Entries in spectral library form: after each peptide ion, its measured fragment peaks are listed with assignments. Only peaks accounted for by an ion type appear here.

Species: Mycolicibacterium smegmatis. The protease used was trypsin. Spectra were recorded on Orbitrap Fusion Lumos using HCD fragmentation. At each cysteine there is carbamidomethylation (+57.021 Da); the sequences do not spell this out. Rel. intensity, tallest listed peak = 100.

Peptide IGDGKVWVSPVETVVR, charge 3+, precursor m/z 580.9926
m/z:330.165; y:17; ion:internal VET
m/z:400.236; y:58; ion:y7 2+
m/z:443.753; y:24; ion:y8 2+
m/z:474.302; y:26; ion:y4
m/z:603.345; y:67; ion:y5
m/z:702.413; y:40; ion:y6
m/z:799.465; y:100; ion:y7
m/z:855.470; y:16; ion:b8
m/z:886.498; y:48; ion:y8
m/z:942.503; y:18; ion:b9
m/z:985.564; y:15; ion:y9
m/z:1171.644; y:18; ion:y10
m/z:1270.717; y:11; ion:y11
How sure: 99%

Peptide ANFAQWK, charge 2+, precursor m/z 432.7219
m/z:120.080; y:100; ion:imm. F
m/z:129.102; y:21; ion:y1-H2O
m/z:147.112; y:22; ion:y1
m/z:169.060; y:33; ion:b2-NH3
m/z:186.086; y:40; ion:b2
m/z:200.102; y:8; ion:internal AQ
m/z:333.191; y:39; ion:y2
m/z:347.171; y:11; ion:internal FAQ
m/z:443.239; y:19; ion:y3-H2O
m/z:444.223; y:30; ion:y3-NH3
m/z:461.250; y:17; ion:y3
m/z:532.286; y:32; ion:y4
m/z:679.354; y:28; ion:y5
m/z:776.369; y:9; ion:y6-NH3
How sure: 99%

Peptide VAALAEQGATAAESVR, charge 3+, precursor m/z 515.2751
m/z:171.112; y:55; ion:b2
m/z:175.118; y:29; ion:y1
m/z:242.149; y:35; ion:b3
m/z:256.164; y:16; ion:internal AAL
m/z:361.218; y:39; ion:y3
m/z:386.165; y:14; ion:internal AEQG
m/z:486.245; y:13; ion:y10-H2O 2+
m/z:490.260; y:51; ion:y4
m/z:561.296; y:100; ion:y5
m/z:632.333; y:83; ion:y6
m/z:733.380; y:89; ion:y7
m/z:740.384; y:18; ion:b8
m/z:804.418; y:34; ion:y8
m/z:843.428; y:36; ion:y9-H2O
m/z:861.438; y:41; ion:y9
m/z:971.483; y:20; ion:y10-H2O
m/z:972.474; y:12; ion:y10-NH3
How sure: 99%

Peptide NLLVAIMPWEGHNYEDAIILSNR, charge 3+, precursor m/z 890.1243
m/z:171.112; y:5; ion:internal VA
m/z:185.164; y:6; ion:internal LV-CO
m/z:200.138; y:64; ion:a2
m/z:213.159; y:9; ion:internal LV
m/z:228.133; y:52; ion:b2
m/z:284.138; y:8; ion:internal PW
m/z:284.196; y:21; ion:internal LVA
m/z:313.222; y:15; ion:a3
m/z:323.207; y:7; ion:b3-H2O
m/z:324.191; y:12; ion:b3-NH3
m/z:341.217; y:100; ion:b3
m/z:376.193; y:18; ion:y3
m/z:413.180; y:6; ion:internal PWE
m/z:440.286; y:16; ion:b4
m/z:489.277; y:15; ion:y4
m/z:494.296; y:5; ion:b5-NH3
m/z:511.321; y:15; ion:b5
m/z:602.360; y:21; ion:y5
m/z:607.257; y:6; ion:internal PWEGH
m/z:715.448; y:7; ion:y6
m/z:786.479; y:23; ion:y7
m/z:948.947; y:12; ion:y16-NH3 2+
m/z:957.456; y:100; ion:y16 2+
m/z:1022.976; y:51; ion:y17 2+
m/z:1030.547; y:12; ion:y9
m/z:1079.514; y:22; ion:y18 2+
m/z:1115.035; y:40; ion:y19 2+
m/z:1164.569; y:28; ion:y20 2+
m/z:1221.111; y:10; ion:y21 2+
m/z:1307.656; y:14; ion:y11
m/z:1444.716; y:10; ion:y12
m/z:1501.729; y:22; ion:y13
m/z:1630.775; y:9; ion:y14
m/z:1913.902; y:12; ion:y16
How sure: 99%